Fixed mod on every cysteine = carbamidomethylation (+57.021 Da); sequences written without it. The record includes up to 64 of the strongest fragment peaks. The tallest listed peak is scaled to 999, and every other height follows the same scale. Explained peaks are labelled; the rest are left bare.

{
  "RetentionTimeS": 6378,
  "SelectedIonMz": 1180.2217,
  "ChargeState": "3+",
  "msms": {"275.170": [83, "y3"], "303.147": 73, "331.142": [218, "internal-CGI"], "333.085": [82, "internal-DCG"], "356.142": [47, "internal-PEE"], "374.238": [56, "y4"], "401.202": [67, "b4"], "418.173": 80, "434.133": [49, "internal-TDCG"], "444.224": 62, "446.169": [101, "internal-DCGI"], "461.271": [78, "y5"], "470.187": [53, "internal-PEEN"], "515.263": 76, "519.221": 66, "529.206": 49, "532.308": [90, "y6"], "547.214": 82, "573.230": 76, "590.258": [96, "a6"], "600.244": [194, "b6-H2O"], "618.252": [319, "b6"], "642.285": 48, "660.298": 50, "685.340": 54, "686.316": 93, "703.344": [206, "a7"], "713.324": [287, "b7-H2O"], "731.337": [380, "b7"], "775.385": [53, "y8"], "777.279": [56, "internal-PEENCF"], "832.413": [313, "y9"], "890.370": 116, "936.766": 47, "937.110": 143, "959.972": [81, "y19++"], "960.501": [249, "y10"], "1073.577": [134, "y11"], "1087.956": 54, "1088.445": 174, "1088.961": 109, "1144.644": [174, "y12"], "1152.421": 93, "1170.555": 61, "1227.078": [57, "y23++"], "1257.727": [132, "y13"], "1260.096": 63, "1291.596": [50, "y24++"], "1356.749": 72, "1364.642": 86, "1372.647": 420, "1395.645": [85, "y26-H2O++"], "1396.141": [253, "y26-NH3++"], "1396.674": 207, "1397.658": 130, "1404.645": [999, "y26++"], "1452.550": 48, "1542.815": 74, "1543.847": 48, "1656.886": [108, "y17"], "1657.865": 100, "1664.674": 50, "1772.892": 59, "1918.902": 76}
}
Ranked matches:
1) LATDCGIPEENCFIM(ox)DNGEVLALKGNEASVAGK (0.99)
Modifications: oxidation on M15
Calculated monoisotopic mass: 3537.6426 Da
Precursor error: +0.2 ppm
Share of listed intensity explained: 63%
Cleavages seen: 17 of 32
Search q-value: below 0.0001
Organism: Bacillus atrophaeus
Stretches of unproven order: L1-D4, C5-G6, P8-E9, N11-I14, M15-D16, N17-V20, N26-E27, A31-K33

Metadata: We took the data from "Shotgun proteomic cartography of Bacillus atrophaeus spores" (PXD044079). Organism(s): Bacillus atrophaeus ATCC 9372. Conditions of this sample: strain: ATCC 9372; material: spores; extract: SDS-PAGE single band, trypsin digest. Digestion of the proteins employed trypsin. Source instrument: Q Exactive HF.